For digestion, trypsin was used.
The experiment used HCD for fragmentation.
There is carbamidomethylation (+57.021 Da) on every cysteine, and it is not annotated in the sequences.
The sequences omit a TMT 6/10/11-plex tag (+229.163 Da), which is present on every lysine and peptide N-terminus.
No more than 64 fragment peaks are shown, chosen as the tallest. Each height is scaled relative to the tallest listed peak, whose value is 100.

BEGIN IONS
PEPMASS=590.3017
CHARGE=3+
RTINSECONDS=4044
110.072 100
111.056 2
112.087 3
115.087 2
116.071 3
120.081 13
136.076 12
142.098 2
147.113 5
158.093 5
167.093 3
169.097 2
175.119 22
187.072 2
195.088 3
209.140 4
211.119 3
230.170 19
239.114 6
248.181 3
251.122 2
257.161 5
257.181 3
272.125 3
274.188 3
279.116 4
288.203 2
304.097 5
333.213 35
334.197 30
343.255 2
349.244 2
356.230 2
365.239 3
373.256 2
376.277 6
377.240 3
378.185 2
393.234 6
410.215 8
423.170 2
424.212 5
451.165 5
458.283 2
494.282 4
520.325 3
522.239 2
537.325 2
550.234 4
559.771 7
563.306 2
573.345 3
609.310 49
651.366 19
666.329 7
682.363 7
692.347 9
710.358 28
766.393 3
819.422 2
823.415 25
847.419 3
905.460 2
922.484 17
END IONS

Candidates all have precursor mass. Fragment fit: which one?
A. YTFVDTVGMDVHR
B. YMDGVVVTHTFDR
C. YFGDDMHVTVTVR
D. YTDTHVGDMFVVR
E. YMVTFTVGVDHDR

The answer is D. The b and y ions that match come to 3 for A, 2 for B, 3 for C, 15 for D and 2 for E.

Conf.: 99%
Assignments: {"110.072": "imm H", "112.087": "imm R-NH3", "120.081": "imm F", "136.076": "imm Y", "158.093": "y1-NH3", "175.119": "y1", "211.119": "int TH-CO", "230.170": "cleaved tag", "239.114": "int TH", "251.122": "int MF-CO", "257.161": "y2-NH3", "272.125": "int VGD", "274.188": "y2", "279.116": "int MF", "304.097": "int GDM", "356.230": "y3-NH3", "365.239": "a1", "373.256": "y3", "378.185": "int MFV", "393.234": "b1", "424.212": "b5^2", "451.165": "int GDMF", "494.282": "b2", "520.325": "y4", "559.771": "b8^2", "609.310": "b3", "651.366": "y5", "682.363": "a4", "692.347": "b4-H2O", "710.358": "b4", "766.393": "y6", "819.422": "a5", "823.415": "y7", "847.419": "b5", "905.460": "y8-NH3", "922.484": "y8"}